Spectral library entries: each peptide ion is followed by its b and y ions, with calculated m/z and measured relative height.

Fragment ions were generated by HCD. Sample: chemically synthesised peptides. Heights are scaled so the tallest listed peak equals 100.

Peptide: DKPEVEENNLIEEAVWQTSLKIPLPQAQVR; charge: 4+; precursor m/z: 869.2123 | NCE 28
```
908.53 [100] y8
698.39 [55] y6
1097.10 [39] y19++
883.01 [32] y15++
349.70 [28] y6++
1055.46 [23] b9
1168.55 [21] b10
528.24 [17] b9++
1032.58 [17] y18++
1153.65 [17] y20++
968.06 [16] y17++
932.54 [13] y16++
1021.62 [13] y9
584.78 [12] b10++
1283.66 [11] b22++
175.12 [10] y1
725.94 [9] y13++
1281.63 [9] b11
1149.71 [9] y10
244.13 [9] b2
454.77 [8] y8++
789.97 [8] y14++
569.29 [7] b5
805.88 [7] b14++
341.18 [5] b3
1262.79 [4] y11
473.28 [4] y4
601.34 [4] y5
1709.82 [4] b15
641.32 [4] b11++
1077.57 [3] y28+++
1067.55 [3] b28+++
575.36 [3] y10++
1100.58 [3] b29+++
1450.87 [3] y13
888.46 [3] b23+++
958.50 [3] b25+++
274.19 [2] y2
```

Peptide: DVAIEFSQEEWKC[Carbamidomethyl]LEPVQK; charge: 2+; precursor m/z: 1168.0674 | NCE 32
```
471.29 [100] y4
286.14 [97] b3
215.10 [48] b2
873.45 [30] y7
275.17 [27] y2
399.22 [26] b4
528.27 [18] b5
1660.80 [17] y13
1445.71 [17] y11
1187.62 [16] y9
1001.54 [15] y8
1807.87 [13] y14
904.44 [13] y14++
1936.91 [13] y15
1025.50 [10] y16++
1061.02 [10] y17++
1316.67 [9] y10
675.33 [6] b6
830.90 [6] y13++
600.34 [6] y5
1573.77 [5] y12
1864.84 [4] b15
968.96 [4] y15++
1148.51 [4] b10
713.42 [4] y6
762.37 [4] b7
147.11 [3] y1
```

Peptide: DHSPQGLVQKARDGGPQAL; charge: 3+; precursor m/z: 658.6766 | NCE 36
```
253.09 [100] b2
340.13 [40] b3
203.14 [19] y2
132.10 [18] y1
735.34 [12] b7
622.26 [12] b6
884.46 [7] y9
817.95 [7] y16++
773.89 [6] b15++
1012.55 [5] y10
861.47 [5] y17++
886.45 [5] b17++
705.40 [5] y14++
1140.61 [4] y11
834.41 [4] b8
368.17 [4] b7++
813.42 [3] y8
311.63 [3] b6++
428.25 [3] y4
1239.68 [2] y12
565.24 [2] b5
620.34 [2] y12++
542.29 [1] y6
769.43 [1] y15++
822.42 [1] b16++
962.47 [1] b9
921.96 [1] b18++
506.78 [1] y10++
417.71 [1] b8++
745.38 [1] b14++
485.27 [1] y5
437.18 [1] b4
331.20 [1] y3
1409.79 [1] y14
570.81 [1] y11++
481.74 [1] b9++
219.09 [1] b4++
```

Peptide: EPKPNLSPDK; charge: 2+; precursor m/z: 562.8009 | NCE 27
```
770.40 [100] y7
498.28 [96] y9++
359.19 [81] y3
449.75 [62] y8++
446.22 [48] y4
147.11 [35] y1
262.14 [13] y2
978.49 [9] b9
898.50 [8] y8
559.31 [8] y5
673.35 [5] y6
355.20 [4] b3
385.71 [4] y7++
227.10 [3] b2
766.41 [3] b7
679.38 [1] b6
```

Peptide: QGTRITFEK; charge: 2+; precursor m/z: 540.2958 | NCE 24
```
933.48 [100] b8
147.11 [92] y1
804.44 [24] b7
657.37 [10] b6
276.16 [10] y2
467.24 [10] b8++
423.22 [6] y3
```

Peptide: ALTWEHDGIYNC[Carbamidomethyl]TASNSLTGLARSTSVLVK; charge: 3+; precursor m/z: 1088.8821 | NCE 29
```
1332.67 [100] y25++
1121.58 [100] y21++
1206.63 [76] y23++
1264.14 [71] y24++
853.38 [64] b7
147.11 [58] y1
246.18 [58] y2
1023.49 [55] b9
738.36 [41] b6
1040.05 [38] y20++
359.27 [38] y3
1510.23 [36] b28++
1559.77 [29] b29++
286.18 [28] b3
1231.74 [27] y12
1186.55 [23] b10
960.91 [22] b17++
1397.20 [21] y26++
910.41 [19] b8
1300.60 [19] b11
185.13 [15] b2
816.97 [15] y16++
```

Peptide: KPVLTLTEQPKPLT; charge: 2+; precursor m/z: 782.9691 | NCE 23
```
330.20 [100] y3
723.44 [76] b13++
1010.59 [54] b9
226.15 [44] b2
1235.74 [40] b11
555.35 [29] y5
718.92 [27] y13++
438.31 [23] b4
652.44 [17] b6
618.37 [17] b11++
882.53 [16] b8
913.50 [15] y8
325.22 [14] b3
1127.63 [13] y10
666.90 [12] b12++
539.36 [11] b5
1026.58 [9] y9
753.49 [9] b7
683.41 [8] y6
1240.71 [8] y11
812.45 [7] y7
458.30 [4] y4
1107.64 [3] b10
233.15 [3] y2
1339.78 [2] y12
554.32 [2] b10++
120.07 [1] y1
505.80 [1] b9++
```

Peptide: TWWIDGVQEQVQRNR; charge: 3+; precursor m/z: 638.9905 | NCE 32
```
814.42 [100] y13++
607.32 [43] y10++
721.38 [37] y12++
664.84 [27] y11++
288.13 [23] b2
175.12 [5] y1
474.21 [3] b3
529.28 [2] y8++
800.45 [1] y6
400.73 [1] y6++
907.46 [1] y14++
578.81 [1] y9++
465.25 [1] y7++
672.39 [1] y5
1057.55 [1] y8
573.32 [1] y4
929.49 [1] y7
```

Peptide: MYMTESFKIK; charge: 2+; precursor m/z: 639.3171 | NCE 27
```
983.52 [100] y8
852.48 [79] y7
295.11 [71] b2
751.43 [28] y6
1146.59 [28] y9
573.80 [27] y9++
147.11 [24] y1
492.27 [22] y8++
622.39 [19] y5
1131.52 [13] b9
260.20 [8] y2
426.15 [7] b3
```

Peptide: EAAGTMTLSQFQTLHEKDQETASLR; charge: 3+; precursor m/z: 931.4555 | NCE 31
```
1009.50 [100] y17++
1116.57 [77] y19++
1066.04 [54] y18++
1182.09 [44] y20++
1313.64 [42] y11
804.42 [36] y7
901.96 [36] y15++
201.09 [33] b2
1176.59 [30] y10
1047.54 [27] y9
919.45 [26] y8
1261.12 [24] y22++
965.98 [20] y16++
175.12 [20] y1
657.33 [20] y11++
547.32 [17] y5
764.39 [17] y13++
1232.61 [16] y21++
1426.73 [14] y12
828.42 [14] y14++
1527.78 [13] y13
1296.64 [12] y23++
676.36 [8] y6
272.12 [8] b3
430.19 [7] b5
1655.83 [6] y14
713.87 [6] y12++
375.24 [6] y3
446.27 [5] y4
1802.90 [4] y15
329.15 [4] b4
524.28 [4] y9++
288.20 [3] y2
588.80 [2] y10++
662.28 [2] b7
```

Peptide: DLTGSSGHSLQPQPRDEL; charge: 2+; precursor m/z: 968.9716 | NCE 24
```
854.44 [100] y7
1083.51 [64] b11
911.46 [47] y17++
854.92 [41] y16++
629.33 [32] y5
982.50 [30] y8
903.42 [26] b17++
955.45 [25] b10
1182.61 [24] y10
755.33 [22] b8
838.90 [22] b16++
804.39 [22] y15++
842.36 [14] b9
732.37 [13] y13++
1308.62 [13] b13
1095.58 [12] y9
660.34 [8] y11++
775.88 [7] y14++
688.85 [7] y12++
1319.67 [6] y11
757.38 [5] y6
1376.69 [5] y12
781.39 [4] b15++
330.17 [4] b3
229.12 [3] b2
```

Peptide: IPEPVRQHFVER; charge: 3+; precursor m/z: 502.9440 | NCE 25
```
697.37 [100] y11++
584.32 [74] y9++
648.84 [43] y10++
175.12 [5] y1
211.14 [4] b2
340.19 [4] b3
403.23 [3] y3
410.74 [3] b7++
```